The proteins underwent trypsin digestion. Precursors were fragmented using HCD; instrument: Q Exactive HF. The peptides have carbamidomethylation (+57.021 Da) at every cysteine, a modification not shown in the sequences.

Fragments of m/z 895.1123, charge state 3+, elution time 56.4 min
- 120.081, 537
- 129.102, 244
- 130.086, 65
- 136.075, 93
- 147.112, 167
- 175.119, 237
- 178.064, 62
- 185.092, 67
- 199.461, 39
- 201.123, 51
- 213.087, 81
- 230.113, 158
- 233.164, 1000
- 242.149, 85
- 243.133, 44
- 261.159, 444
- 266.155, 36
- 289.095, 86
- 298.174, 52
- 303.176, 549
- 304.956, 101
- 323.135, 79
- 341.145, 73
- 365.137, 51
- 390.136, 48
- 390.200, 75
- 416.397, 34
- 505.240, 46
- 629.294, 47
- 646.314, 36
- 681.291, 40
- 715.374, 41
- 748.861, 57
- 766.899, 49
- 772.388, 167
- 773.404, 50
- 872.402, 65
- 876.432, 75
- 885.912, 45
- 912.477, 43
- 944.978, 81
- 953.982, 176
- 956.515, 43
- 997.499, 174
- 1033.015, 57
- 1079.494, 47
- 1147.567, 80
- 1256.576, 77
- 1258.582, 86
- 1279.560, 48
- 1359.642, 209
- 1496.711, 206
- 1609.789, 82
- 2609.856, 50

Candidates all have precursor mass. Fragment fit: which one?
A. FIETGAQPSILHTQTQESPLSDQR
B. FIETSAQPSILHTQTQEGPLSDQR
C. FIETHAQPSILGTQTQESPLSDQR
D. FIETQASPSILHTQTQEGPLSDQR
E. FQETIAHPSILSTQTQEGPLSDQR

Candidate D: FIETQASPSILHTQTQEGPLSDQR.

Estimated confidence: 99%
Fragment ions: Imm-F 120.081; y1 175.119; internal-SP 185.092; internal-SI 201.123; internal-TQ 230.113; a2 233.164; internal-IE 243.133; b2 261.159; internal-PSI 298.174; y2 303.176; b3 390.200; y4 505.240; y6 715.374; y13²⁺ 748.861; y7 772.388; y17-H2O²⁺ 944.978; y17²⁺ 953.982; y18²⁺ 997.499; y19²⁺ 1033.015; y21²⁺ 1147.567; y11 1258.582; y12 1359.642; y13 1496.711; y14 1609.789